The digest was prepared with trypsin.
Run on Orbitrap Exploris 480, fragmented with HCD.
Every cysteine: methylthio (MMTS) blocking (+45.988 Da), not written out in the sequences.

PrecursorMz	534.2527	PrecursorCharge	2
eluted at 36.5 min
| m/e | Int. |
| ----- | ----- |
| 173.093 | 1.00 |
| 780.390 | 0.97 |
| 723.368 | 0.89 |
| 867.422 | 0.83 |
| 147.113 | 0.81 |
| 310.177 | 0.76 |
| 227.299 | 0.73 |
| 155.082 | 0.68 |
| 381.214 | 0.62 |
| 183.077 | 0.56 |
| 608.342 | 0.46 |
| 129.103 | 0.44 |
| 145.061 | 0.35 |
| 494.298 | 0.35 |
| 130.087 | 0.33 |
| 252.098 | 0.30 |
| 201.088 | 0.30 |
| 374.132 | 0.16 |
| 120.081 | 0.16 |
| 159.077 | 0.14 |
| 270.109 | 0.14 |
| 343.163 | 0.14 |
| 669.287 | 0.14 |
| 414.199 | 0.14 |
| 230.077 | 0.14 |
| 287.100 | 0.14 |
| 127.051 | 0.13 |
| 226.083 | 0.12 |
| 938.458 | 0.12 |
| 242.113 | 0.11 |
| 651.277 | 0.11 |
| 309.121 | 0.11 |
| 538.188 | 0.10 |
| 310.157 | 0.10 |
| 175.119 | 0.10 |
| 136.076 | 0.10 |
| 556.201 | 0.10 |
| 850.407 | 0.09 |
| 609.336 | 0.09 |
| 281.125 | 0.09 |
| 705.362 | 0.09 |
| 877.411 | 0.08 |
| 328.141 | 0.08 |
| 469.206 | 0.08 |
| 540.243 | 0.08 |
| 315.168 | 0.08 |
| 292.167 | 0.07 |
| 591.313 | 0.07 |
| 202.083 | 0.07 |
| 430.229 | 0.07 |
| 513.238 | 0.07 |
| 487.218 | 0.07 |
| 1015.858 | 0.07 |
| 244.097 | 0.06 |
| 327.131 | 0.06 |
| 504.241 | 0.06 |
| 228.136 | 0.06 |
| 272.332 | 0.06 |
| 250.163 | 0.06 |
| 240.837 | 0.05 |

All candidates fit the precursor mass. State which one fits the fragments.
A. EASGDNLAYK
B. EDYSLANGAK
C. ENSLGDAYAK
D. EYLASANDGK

Selected: A, EASGDNLAYK. The b and y ions that match come to 10 for A, 2 for B, 4 for C and 3 for D.

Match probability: 0.99
Peak annotations: 147.113 (y1), 310.177 (y2), 381.214 (y3), 494.298 (y4), 608.342 (y5), 723.368 (y6), 780.390 (y7), 867.422 (y8), 938.458 (y9), 201.088 (b2), 129.103 (y1-H2O), 130.087 (y1-NH3), 292.167 (y2-H2O), 591.313 (y5-NH3), 705.362 (y6-H2O), 183.077 (b2-H2O), 270.109 (b3-H2O), 327.131 (b4-H2O), 556.201 (b6-H2O), 669.287 (b7-H2O), 173.093 (a2), 127.051 (SG-H2O internal), 145.061 (SG internal), 159.077 (AS internal), 202.083 (DN-CO internal), 228.136 (NL internal), 230.077 (DN internal), 287.100 (GDN internal), 343.163 (DNL internal), 374.132 (SGDN internal), 414.199 (DNLA internal), 136.076 (imm Y)